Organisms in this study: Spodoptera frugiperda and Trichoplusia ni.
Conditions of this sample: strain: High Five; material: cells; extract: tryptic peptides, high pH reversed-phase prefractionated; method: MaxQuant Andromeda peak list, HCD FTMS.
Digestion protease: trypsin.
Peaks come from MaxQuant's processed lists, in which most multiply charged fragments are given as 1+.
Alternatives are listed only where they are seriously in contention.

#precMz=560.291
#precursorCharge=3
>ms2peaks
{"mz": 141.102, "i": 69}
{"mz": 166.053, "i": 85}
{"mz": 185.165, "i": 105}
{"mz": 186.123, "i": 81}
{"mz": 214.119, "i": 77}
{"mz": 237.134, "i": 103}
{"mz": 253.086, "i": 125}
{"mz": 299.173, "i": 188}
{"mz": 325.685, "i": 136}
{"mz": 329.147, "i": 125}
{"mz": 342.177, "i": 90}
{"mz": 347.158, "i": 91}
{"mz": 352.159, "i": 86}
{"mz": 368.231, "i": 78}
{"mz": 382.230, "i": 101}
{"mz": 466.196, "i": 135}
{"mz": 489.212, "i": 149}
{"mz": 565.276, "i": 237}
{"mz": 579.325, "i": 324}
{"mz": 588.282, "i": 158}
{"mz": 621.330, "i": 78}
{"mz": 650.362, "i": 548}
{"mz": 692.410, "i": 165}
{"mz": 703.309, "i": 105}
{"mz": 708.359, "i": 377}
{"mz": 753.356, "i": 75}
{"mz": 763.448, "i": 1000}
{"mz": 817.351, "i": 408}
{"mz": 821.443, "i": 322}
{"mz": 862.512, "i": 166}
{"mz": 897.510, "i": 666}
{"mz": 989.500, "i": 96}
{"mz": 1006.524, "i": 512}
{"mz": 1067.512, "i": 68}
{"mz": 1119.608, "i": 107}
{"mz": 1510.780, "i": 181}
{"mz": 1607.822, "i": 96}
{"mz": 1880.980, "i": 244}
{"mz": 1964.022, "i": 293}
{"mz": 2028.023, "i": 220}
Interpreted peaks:
m/z 166.05: y1
m/z 253.09: y2
m/z 489.21: y4
m/z 588.28: y5
m/z 703.31: y6
m/z 817.35: y7
m/z 1510.78: y13
m/z 1607.82: y14
m/z 650.36: b6
m/z 325.69: b6^2
m/z 763.45: b7
m/z 382.23: b7^2
m/z 862.51: b8
m/z 753.36: y7-CH4SO
m/z 141.10: a2
m/z 186.12: int VN-CO
m/z 214.12: int VN
m/z 237.13: int VH
m/z 329.15: int VND
m/z 352.16: int DVH
m/z 579.33: int PIRPD
m/z 692.41: int PIRPDL
Matches:
1. APIRPDLVNDVHVSM[Oxidation] (prob. 99%)
Modified residues: oxidation on M15
Monoisotopic mass: 1677.8508 Da
Bonds covered: 10 of 14
Neutral mass: 1677.851 Da
Specificity: one end was not made by the enzyme